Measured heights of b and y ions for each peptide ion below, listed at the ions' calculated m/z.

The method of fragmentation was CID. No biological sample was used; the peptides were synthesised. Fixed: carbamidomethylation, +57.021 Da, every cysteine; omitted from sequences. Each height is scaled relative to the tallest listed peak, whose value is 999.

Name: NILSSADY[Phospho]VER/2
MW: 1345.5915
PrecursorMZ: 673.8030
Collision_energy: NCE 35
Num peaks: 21
228.134 180 b2
304.162 40 y2
341.218 320 b3
403.230 50 y3
428.250 120 b4
460.181 10 y7^2+
503.698 20 y8^2+
515.282 30 b5
560.240 509 y9^2+
586.320 80 b6
616.782 40 y10^2+
646.260 100 y4
701.346 30 b7
761.287 280 y5
832.324 250 y6
919.356 410 y7
944.376 30 b8
1006.388 999 y8
1043.444 30 b9
1119.472 749 y9
1172.487 60 b10

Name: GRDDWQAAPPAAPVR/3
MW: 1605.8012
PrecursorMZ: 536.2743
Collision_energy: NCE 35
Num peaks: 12
305.687 30 y6^2+
354.214 999 y7^2+
389.732 30 y8^2+
415.183 30 b7^2+
442.277 130 y4
450.702 400 b8^2+
499.228 70 b9^2+
610.367 80 y6
707.420 370 y7
778.457 10 y8
829.359 20 b7
900.396 310 b8

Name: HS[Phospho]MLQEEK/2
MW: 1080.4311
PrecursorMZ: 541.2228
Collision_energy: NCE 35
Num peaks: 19
275.098 20 b4^2+
276.155 490 y2
305.065 180 b2
323.674 40 y5^2+
339.127 40 b5^2+
389.194 30 y6^2+
403.649 30 b6^2+
405.198 210 y3
436.105 120 b3
468.170 100 b7^2+
472.693 60 y7^2+
533.257 999 y4
549.189 190 b4
646.341 260 y5
677.248 390 b5
777.381 450 y6
806.290 649 b6
935.333 290 b7
944.379 360 y7

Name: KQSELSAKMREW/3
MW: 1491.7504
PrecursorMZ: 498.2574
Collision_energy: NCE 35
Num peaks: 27
205.097 79 y1
257.161 26 b2
311.144 39 y4^2+
334.140 26 y2
344.193 39 b3
372.698 13 b7^2+
375.192 92 y5^2+
410.710 145 y6^2+
436.745 223 b8^2+
454.226 210 y7^2+
473.235 184 b4
490.241 171 y3
502.266 53 b9^2+
510.768 329 y8^2+
575.290 66 y9^2+
580.316 105 b10^2+
586.320 158 b5
618.806 723 y10^2+
621.281 631 y4
644.838 289 b11^2+
673.352 394 b6
682.835 999 y11^2+
744.389 105 b7
749.376 131 y5
820.413 66 y6
907.445 66 y7
1020.530 13 y8

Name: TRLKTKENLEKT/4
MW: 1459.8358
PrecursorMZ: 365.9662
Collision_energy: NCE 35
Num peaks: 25
120.066 40 y1
129.582 140 b2^2+
245.647 20 y4^2+
248.160 30 y2
250.171 20 b4^2+
258.156 60 b2
286.512 10 b7^3+
287.827 10 y7^3+
300.695 10 b5^2+
321.510 10 y8^3+
324.526 30 b8^3+
371.240 30 b3
377.203 50 y3
401.903 20 y10^3+
405.235 30 b10^3+
429.264 30 b7^2+
431.237 30 y7^2+
447.933 460 b11^3+
453.937 999 y11^3+
481.761 130 y8^2+
486.285 40 b8^2+
490.287 30 y4
499.335 70 b4
542.827 50 b9^2+
607.349 210 b10^2+